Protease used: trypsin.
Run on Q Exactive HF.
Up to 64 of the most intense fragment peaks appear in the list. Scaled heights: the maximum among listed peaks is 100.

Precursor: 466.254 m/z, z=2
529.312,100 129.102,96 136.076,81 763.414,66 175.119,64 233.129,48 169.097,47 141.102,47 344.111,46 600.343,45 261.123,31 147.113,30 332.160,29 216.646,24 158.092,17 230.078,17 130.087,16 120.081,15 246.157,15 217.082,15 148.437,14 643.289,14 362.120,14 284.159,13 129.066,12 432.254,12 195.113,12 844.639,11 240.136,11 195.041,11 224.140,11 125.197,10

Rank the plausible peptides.
#1 APYAPVSAR - 99%

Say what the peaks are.
529.312 = y5, 136.076 = immonium Y, 763.414 = y7, 175.119 = y1, 233.129 = internal PY-CO, 169.097 = b2, 141.102 = a2, 600.343 = y6, 261.123 = internal PY, 332.160 = b3, 158.092 = y1-NH3, 246.157 = y2, 284.159 = internal PVS, 432.254 = y4

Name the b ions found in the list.
b2 and b3.